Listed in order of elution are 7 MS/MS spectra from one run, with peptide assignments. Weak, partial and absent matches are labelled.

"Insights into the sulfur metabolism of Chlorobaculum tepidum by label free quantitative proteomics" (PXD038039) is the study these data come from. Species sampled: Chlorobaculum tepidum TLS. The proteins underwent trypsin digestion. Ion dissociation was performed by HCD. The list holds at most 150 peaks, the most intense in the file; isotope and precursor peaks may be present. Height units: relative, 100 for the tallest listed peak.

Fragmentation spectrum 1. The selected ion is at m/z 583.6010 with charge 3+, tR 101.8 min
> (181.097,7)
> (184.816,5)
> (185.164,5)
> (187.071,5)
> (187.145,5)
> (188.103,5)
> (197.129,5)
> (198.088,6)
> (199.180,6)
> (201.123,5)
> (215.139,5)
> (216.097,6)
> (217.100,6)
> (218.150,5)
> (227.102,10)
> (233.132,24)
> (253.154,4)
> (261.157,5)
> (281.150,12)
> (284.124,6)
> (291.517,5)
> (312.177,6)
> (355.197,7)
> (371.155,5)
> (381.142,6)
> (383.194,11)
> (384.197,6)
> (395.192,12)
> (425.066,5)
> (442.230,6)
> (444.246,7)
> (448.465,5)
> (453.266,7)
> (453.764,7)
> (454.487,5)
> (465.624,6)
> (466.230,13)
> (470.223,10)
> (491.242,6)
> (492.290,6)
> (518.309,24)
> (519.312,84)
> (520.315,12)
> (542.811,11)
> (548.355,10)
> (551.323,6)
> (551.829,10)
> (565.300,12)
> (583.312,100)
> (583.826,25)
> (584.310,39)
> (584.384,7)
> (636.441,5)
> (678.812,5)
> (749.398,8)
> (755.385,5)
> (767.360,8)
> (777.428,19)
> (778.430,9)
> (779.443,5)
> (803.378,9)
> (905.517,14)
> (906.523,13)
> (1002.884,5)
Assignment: NTLLDMTHQAM(+15.99)SEGGK - 35% / NTLLDM(+15.99)THQAMSEGGK - 25%
Marked peaks (best match):
y3	261.157
y14++	767.360
b2	216.097
b2-H2O	198.088
a2	188.103

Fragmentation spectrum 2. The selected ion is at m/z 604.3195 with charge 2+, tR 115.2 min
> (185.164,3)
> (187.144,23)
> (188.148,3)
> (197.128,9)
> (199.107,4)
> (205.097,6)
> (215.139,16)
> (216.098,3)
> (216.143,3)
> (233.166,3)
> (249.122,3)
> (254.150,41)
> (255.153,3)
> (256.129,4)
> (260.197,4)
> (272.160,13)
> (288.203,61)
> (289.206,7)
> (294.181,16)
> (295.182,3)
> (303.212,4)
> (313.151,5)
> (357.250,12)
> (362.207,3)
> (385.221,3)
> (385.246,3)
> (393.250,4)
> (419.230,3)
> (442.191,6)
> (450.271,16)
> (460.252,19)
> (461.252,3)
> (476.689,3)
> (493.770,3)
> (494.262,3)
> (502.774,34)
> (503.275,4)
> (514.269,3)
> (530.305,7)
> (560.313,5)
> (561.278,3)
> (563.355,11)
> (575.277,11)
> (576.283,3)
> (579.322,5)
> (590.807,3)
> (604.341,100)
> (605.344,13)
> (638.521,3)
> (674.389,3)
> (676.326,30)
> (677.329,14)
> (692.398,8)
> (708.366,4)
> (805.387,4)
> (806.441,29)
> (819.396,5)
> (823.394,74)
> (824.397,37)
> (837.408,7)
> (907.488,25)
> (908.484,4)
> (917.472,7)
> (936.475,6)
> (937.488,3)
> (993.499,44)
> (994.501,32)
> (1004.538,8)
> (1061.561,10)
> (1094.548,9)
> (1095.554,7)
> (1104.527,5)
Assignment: LTGIFTDGDLR - 99%
Mass error: -0.0 ppm | Species: Chlorobaculum tepidum
Marked peaks:
y2	288.203
y4	460.252
y5	575.277
y6	676.326
y7	823.394
y8	936.475
y9	993.499
y10	1094.548
b2	215.139
b3	272.160
b4	385.246
y3-H2O	385.221
y7-H2O	805.387
b2-H2O	197.128
b3-H2O	254.150
a2	187.144
a4	357.250
int. FT	249.122
int. IFT	362.207
int. TGIF	419.230
a2 isotope	188.148
b2 isotope	216.143
b3-H2O isotope	255.153
y2 isotope	289.206
y4 isotope	461.252
y5 isotope	576.283
y6 isotope	677.329
y7 isotope	824.397
y9 isotope	994.501
y10 isotope	1095.554
Apparently also in the isolation window: FGPTNEIGVFK, charge 2, m/z 604.82; its peaks: b2 205.097, y2 294.181, y3 393.250, y4 450.271, y5 563.355, y6 692.398, y7 806.441, y8 907.488, y9 1004.538, y10 1061.561

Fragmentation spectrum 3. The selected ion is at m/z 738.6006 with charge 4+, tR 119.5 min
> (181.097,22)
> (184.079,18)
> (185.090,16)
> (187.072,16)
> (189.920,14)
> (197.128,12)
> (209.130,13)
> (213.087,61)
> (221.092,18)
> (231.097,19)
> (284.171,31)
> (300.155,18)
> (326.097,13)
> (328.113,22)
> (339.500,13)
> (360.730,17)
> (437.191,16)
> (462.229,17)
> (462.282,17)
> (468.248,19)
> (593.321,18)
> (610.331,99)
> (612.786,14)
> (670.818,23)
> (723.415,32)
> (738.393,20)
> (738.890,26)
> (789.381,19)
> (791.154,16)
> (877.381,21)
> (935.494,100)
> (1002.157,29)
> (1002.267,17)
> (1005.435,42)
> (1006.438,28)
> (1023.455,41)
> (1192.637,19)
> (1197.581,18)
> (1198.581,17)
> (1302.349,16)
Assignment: ETLDQHNGQPTAYGEIFDPDLPSAAHK - 90%
Mass error: -0.0 ppm | Species: Chlorobaculum tepidum
Marked peaks:
y2	284.171
y6	610.331
y7	723.415
y9	935.494
y9++	468.248
y11	1197.581
b2	231.097
b9	1023.455
b2-H2O	213.087
b8-H2O	877.381
b9-H2O	1005.435
int. PS	185.090
int. GE	187.072
int. YG	221.092
int. GEI	300.155
int. DPD	328.113
int. QHNG	437.191
b9-H2O isotope	1006.438
y11 isotope	1198.581

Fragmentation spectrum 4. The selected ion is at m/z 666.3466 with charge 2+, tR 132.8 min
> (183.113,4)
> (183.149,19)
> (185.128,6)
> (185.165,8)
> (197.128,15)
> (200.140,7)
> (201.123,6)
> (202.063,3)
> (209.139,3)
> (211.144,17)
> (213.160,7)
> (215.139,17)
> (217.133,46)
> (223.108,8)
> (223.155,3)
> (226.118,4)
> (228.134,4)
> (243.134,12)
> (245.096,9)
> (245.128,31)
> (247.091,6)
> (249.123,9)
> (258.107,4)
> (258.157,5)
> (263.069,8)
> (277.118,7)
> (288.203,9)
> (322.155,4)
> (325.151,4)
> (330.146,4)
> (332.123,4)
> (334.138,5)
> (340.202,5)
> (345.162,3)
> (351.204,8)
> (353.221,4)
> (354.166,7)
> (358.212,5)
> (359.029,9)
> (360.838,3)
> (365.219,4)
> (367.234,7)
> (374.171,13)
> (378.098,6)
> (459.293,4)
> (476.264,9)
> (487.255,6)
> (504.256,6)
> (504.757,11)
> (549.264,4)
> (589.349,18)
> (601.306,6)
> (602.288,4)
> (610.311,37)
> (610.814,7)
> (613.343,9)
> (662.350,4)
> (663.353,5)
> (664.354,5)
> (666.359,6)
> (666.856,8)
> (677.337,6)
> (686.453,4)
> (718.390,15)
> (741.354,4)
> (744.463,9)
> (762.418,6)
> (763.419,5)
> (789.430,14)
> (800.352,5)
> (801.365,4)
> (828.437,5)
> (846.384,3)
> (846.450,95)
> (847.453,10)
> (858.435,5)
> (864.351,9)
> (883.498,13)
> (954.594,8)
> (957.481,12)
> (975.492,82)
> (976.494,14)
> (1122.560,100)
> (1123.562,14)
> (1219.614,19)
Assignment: M(+15.99)DDPIATIAQLK - 90%
Mass error: -1.2 ppm | Species: Chlorobaculum tepidum
Marked peaks:
y4	459.293
y7	744.463
y9	954.594
b2	263.069
b3	378.098
Apparently also in the isolation window: LPFEGAEIMVAR, charge 2, m/z 666.85; its peaks: b2 211.144, b3 358.212, y4 476.264, b4 487.255, y5 589.349, y6 718.390, y7 789.430, y8 846.450, y9 975.492, y10 1122.560, y11 1219.614

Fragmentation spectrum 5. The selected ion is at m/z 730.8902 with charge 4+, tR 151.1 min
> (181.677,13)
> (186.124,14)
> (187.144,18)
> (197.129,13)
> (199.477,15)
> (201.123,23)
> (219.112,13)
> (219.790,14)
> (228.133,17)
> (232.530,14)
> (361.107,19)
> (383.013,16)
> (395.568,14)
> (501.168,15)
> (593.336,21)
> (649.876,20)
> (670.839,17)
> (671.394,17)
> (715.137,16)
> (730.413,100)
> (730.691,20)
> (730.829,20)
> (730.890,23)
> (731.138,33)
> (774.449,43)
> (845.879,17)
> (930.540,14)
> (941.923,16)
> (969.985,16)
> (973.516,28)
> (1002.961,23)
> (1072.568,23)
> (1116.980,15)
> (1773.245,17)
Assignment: AGM(+15.99)GDEKRPIGSFIFLGPTGVGKTELAR - 60%
Marked peaks:
y7	774.449
y9	930.540
y12++	593.336
y13++	649.876
parent++++	730.890
parent++++ isotope	731.138

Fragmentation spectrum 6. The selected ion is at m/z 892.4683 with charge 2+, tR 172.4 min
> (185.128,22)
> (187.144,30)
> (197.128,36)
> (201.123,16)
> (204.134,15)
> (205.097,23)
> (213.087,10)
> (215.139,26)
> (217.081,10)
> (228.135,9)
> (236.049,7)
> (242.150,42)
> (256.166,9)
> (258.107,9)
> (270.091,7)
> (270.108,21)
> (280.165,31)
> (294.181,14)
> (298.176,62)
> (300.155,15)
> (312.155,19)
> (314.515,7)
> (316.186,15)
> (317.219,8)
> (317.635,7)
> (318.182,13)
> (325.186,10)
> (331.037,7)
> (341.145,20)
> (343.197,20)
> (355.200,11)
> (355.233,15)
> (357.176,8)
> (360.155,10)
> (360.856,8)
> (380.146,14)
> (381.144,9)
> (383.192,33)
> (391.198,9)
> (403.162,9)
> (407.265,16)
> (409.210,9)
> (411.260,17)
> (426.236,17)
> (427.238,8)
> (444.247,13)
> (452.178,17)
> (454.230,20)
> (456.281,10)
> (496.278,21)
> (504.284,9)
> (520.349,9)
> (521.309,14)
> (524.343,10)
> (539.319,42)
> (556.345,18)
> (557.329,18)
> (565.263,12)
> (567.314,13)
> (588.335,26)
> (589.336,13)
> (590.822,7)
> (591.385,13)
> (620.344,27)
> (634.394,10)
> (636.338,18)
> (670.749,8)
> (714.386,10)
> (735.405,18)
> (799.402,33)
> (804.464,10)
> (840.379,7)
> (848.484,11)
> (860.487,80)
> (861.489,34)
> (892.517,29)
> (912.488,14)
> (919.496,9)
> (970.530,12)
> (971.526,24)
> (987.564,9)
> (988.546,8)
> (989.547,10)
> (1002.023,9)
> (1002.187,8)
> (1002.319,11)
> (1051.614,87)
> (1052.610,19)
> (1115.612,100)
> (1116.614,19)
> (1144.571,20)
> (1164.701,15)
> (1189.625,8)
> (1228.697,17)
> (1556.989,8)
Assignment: GFLSEYVQPGDALLFK - 90%
Mass error: +1.6 ppm | Species: Chlorobaculum tepidum
Marked peaks:
y2	294.181
y3	407.265
y4	520.349
y5	591.385
y8	860.487
y9	988.546
b2	205.097
b3	318.182
y9-H2O	970.530
y9-NH3	971.526
y8 isotope	861.489
y9 isotope	989.547
Apparently also in the isolation window: LTTIQIPVDAIGM(+15.99)VIGK, charge 2, m/z 893.01; its peaks: y2 204.134, b2 215.139, b3 316.186, y3 317.219, b5 557.329, y6 620.344, y8 804.464, y9 919.496, y11 1115.612, y12 1228.697

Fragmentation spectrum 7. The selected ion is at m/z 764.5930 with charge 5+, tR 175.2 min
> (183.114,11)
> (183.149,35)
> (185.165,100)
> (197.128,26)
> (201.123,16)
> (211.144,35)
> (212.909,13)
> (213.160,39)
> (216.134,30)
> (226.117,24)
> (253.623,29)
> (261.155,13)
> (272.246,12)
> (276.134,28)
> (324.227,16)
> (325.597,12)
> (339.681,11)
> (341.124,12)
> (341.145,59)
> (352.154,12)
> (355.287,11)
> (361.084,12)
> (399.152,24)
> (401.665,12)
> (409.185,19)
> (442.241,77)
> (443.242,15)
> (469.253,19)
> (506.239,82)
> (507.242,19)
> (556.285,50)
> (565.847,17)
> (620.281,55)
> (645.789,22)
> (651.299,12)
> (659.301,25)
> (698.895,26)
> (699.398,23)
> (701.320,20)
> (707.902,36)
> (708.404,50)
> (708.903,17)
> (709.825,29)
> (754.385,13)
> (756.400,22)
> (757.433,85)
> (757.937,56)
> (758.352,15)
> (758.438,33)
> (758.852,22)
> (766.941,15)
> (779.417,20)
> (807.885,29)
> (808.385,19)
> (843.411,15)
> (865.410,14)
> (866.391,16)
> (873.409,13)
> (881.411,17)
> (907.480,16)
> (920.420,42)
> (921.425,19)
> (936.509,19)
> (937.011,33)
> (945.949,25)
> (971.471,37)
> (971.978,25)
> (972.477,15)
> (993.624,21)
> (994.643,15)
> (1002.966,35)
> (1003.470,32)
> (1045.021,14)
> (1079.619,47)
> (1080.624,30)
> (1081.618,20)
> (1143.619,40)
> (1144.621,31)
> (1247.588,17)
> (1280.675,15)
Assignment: VIDPGEDLHRDPWNTPVFQIMSKPIISINPSM(+15.99)R - 90%
Mass error: +0.1 ppm | Species: Chlorobaculum tepidum
Marked peaks:
y3	409.185
y4	506.239
y4++	253.623
y5	620.281
y10	1143.619
b2	213.160
b11	1247.588
b15++	873.409
b17++	971.471
b18++	1045.021
y4-CH4SO	442.241
y5-CH4SO	556.285
y7-CH4SO	756.400
y10-CH4SO	1079.619
a2	185.165
int. PII	324.227
int. DPGE	399.152
y4-CH4SO isotope	443.242
y4 isotope	507.242
b17++ isotope	971.978
b17++ 2nd isotope	972.477
y10-CH4SO isotope	1080.624
y10 isotope	1144.621
Apparently also in the isolation window: RIPGFPIVLHGASSVPQDLVQM(+15.99)INAHGGK, charge 4, m/z 764.41; its peaks: y3 261.155, y5 469.253, y8 843.411, b9 993.624